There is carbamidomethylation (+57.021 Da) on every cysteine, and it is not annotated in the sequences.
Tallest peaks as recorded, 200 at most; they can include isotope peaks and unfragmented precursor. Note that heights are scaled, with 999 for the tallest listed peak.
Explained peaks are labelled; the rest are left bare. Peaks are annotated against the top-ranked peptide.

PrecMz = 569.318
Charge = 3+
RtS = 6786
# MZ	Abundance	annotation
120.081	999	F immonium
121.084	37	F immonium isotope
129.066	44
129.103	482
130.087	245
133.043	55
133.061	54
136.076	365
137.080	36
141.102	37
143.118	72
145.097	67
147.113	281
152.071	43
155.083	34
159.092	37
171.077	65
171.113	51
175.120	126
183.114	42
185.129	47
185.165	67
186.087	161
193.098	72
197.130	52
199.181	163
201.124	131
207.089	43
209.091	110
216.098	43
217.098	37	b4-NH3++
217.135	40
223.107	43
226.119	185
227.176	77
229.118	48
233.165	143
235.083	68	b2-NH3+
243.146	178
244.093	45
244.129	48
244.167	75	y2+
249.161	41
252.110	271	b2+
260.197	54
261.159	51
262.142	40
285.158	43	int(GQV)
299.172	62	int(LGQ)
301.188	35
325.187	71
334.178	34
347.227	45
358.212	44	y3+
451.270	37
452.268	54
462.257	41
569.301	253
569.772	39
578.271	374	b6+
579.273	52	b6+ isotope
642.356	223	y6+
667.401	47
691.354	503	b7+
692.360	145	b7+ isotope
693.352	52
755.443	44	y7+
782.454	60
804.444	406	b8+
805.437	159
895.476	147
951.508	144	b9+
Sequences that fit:
1. HNPTGAILFLGQVNKP (0.99)
Modified residues: none | Elemental formula: C78H124N22O21 | Theoretical neutral mass: 1704.9311 Da | Intensity explained: 41% | Cleavages seen: 8 of 15 | Source protein: Glia-derived nexin (Serpine2, Q07235) | Observed mass: 1704.932 Da | Order not shown by the fragments: H1-N2, P3-A6, G11-V13, K15-P16

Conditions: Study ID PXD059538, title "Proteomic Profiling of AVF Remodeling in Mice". The sample was prepared from Mus musculus. Enzyme used for proteolysis: trypsin. The instrument in this experiment was Q Exactive HF.